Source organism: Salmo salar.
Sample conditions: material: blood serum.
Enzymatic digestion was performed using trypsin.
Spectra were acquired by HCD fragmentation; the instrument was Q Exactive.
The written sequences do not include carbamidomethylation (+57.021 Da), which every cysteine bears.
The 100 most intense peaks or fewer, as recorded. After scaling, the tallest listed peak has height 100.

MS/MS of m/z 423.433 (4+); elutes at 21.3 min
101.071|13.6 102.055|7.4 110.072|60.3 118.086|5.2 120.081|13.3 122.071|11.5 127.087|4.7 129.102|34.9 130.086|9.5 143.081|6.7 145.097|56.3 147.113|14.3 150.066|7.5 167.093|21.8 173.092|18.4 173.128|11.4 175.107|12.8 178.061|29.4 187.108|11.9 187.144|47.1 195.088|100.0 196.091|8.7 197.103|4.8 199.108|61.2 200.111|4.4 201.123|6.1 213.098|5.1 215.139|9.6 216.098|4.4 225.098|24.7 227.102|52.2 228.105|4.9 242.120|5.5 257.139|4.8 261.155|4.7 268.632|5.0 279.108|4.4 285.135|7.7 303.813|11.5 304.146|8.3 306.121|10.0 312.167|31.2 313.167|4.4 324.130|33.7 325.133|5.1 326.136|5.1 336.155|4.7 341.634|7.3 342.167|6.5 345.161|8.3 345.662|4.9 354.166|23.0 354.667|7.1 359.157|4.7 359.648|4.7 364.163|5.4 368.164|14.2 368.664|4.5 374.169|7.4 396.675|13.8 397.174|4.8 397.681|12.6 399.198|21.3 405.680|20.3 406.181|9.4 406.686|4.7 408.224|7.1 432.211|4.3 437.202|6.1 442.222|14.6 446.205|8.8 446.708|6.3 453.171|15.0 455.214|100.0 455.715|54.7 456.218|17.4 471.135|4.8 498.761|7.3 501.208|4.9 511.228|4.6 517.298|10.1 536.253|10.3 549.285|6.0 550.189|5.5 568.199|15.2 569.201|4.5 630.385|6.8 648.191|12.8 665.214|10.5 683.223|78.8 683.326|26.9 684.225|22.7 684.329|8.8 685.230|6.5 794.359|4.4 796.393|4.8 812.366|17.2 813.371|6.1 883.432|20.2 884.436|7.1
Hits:
1. GHEEDDVPEFHSHGV 99%
Modified residues: none
Chemical formula: C72H99N21O27
Intensity explained: 62%
Bond coverage: 13 of 14
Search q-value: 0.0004
Protein match: Fibrinogen alpha chain (LOC106578169, A0A1S3N9Y0)
Location: 468-482
Measured neutral mass: 1689.703 Da
Cleavage: one end was not made by the enzyme
Peak labels: [(118.086, "y1"), (175.107, "y2"), (312.167, "y3"), (399.198, "y4"), (536.253, "y5"), (268.632, "y5++"), (683.326, "y6"), (342.167, "y6++"), (812.366, "y7"), (455.214, "y8++"), (303.813, "y8+++"), (195.088, "b2"), (324.130, "b3"), (453.171, "b4"), (568.199, "b5"), (683.223, "b6"), (794.359, "y7-H2O"), (446.205, "y8-H2O++"), (306.121, "b3-H2O"), (550.189, "b5-H2O"), (665.214, "b6-H2O"), (167.093, "a2"), (197.103, "int(HS-CO)"), (199.108, "int(PE-CO)"), (225.098, "int(HS)"), (227.102, "int(PE)"), (257.139, "int(FH-CO)"), (285.135, "int(FH)"), (374.169, "int(PEF)"), (501.208, "int(EFHS)"), (511.228, "int(PEFH)"), (102.055, "imm E"), (110.072, "imm H"), (120.081, "imm F"), (196.091, "b2 isotope"), (200.111, "int(PE-CO) isotope"), (228.105, "int(PE) isotope"), (304.146, "y8+++ isotope"), (313.167, "y3 isotope"), (325.133, "b3 isotope"), (446.708, "y8-H2O++ isotope"), (455.715, "y8++ isotope"), (456.218, "y8++ 2nd isotope"), (569.201, "b5 isotope"), (684.225, "b6 isotope"), (684.329, "y6 isotope"), (685.230, "b6 2nd isotope"), (813.371, "y7 isotope")]